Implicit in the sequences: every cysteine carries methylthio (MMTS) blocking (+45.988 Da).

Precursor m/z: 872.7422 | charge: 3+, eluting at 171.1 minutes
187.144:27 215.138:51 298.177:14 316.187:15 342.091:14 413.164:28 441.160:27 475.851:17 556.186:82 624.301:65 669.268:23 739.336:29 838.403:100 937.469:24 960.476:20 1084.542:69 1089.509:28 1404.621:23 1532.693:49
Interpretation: [Gln->pyro-Glu]-QDDVDLAEVDHAIQFVVDNSFTR
Probability correct: 0.90
Modified residues: cyclisation to pyroglutamate on the N-terminus
Explained intensity: 76%
Bond coverage: 10 of 22
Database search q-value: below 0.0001
Protein's organism: Saccharomyces cerevisiae
Order not shown by the fragments: Q1-D3, A7-I13, N19-R23
Peak assignments:
- 342.091: b3
- 413.164: a4
- 441.160: b4
- 556.186: b5
- 624.301: y5
- 669.268: b6
- 739.336: y6
- 838.403: y7
- 937.469: y8
- 1084.542: y9
- 1404.621: b13
- 1532.693: b14

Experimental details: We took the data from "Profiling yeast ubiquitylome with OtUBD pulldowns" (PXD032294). The sample comes from Saccharomyces cerevisiae. Conditions of this sample: material: whole cell lysate, affinity pulldown eluate; medium: YPD; time: mid-exponential phase. Proteolysis: trypsin. What were the spectra measured on? Q Exactive.